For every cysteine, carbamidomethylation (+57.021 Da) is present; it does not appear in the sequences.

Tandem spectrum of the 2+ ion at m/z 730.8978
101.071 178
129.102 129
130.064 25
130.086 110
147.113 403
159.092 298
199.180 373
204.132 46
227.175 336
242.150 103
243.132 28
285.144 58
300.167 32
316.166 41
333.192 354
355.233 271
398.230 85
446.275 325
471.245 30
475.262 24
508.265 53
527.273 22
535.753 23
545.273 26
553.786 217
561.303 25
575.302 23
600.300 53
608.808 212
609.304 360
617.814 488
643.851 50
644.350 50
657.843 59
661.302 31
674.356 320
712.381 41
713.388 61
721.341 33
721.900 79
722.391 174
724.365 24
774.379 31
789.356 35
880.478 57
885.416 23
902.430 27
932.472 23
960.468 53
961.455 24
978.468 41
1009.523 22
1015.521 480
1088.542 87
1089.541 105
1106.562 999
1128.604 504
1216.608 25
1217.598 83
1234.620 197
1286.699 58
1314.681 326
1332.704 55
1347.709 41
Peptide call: ILQPERYDLWK
Conf.: 99%
Alternative assignments: none found
Modifications: none; Molecular formula: C69H105N17O18; Calculated mass: 1459.7823 Da; Intensity explained: 86%; Neutral mass: 1459.781 Da; Residues the ladder does not order: P4-R6
Annotated peaks:
| m/z | ion |
|---|---|
| 147.11 | y1 +K |
| 333.19 | y2 +W |
| 446.28 | y3 +L |
| 561.30 | y4 +D |
| 724.37 | y5 +Y |
| 1106.56 | y8 +PER |
| 553.79 | y8++ |
| 1234.62 | y9 +Q |
| 617.81 | y9++ |
| 1347.71 | y10 +L |
| 674.36 | y10++ |
| 227.18 | b2 +IL |
| 355.23 | b3 +Q |
| 1015.52 | b8 |
| 508.27 | b8++ |
| 1128.60 | b9 +L |
| 1314.68 | b10 +W |
| 657.84 | b10++ |
| 129.10 | y1-H2O |
| 130.09 | y1-NH3 |
| 316.17 | y2-NH3 |
| 1089.54 | y8-NH3 |
| 545.27 | y8-NH3++ |
| 1216.61 | y9-H2O |
| 1217.60 | y9-NH3 |
| 608.81 | y9-H2O++ |
| 609.30 | y9-NH3++ |
| 199.18 | a2 |
| 721.90 | p-H2O++ |
| 722.39 | p-NH3++ |
| 242.15 | internal-LQ |
| 774.38 | internal-PERYDL |
| 101.07 | immonium Q |
| 159.09 | immonium W |

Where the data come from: Conditions of this sample: run type: standard. The data were collected using HCD fragmentation. These are synthetic peptides, not a digest.